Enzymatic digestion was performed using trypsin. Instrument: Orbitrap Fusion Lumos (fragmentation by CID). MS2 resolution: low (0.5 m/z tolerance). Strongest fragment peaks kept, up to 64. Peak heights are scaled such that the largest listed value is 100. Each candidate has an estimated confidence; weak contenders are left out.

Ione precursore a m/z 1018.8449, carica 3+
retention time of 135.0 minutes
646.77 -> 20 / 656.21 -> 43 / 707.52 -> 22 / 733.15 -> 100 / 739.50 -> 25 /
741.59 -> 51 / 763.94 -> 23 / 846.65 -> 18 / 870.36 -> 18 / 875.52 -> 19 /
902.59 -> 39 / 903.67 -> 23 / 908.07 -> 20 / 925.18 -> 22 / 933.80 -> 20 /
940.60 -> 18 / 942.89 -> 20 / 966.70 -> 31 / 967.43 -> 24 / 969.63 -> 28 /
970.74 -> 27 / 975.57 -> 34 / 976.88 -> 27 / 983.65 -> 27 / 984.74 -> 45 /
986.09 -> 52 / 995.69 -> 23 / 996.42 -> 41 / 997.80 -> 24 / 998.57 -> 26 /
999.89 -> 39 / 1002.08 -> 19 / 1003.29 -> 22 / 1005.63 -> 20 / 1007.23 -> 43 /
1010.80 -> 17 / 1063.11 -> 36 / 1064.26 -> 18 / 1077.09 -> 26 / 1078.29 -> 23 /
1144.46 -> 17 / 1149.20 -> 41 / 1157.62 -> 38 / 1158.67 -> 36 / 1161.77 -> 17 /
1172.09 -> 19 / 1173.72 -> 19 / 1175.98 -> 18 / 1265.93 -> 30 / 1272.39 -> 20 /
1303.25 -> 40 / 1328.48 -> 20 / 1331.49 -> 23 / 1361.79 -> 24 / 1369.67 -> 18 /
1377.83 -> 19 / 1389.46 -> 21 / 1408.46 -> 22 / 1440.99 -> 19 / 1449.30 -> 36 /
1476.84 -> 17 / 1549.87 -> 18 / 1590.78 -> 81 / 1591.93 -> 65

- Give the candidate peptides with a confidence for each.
  #1 [TMT6plex]-AVLIDEVC[Carbamidomethyl]TMNDGPHSALYTMMK[TMT6plex] - confident, 99%

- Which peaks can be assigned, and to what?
  733.15 → y11^2
739.50 → y4
741.59 → b5
902.59 → y5
903.67 → y5+i
969.63 → b7
998.57 → y6-NH3
1077.09 → b18^2
1157.62 → y18^2
1173.72 → y8
1328.48 → y21^2
1361.79 → b10
1377.83 → y22^2
1590.78 → b12
1591.93 → b12+i

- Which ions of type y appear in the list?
  y4, y5, y8, y11, y18, y21 and y22.

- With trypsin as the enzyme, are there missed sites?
  No missed cleavages.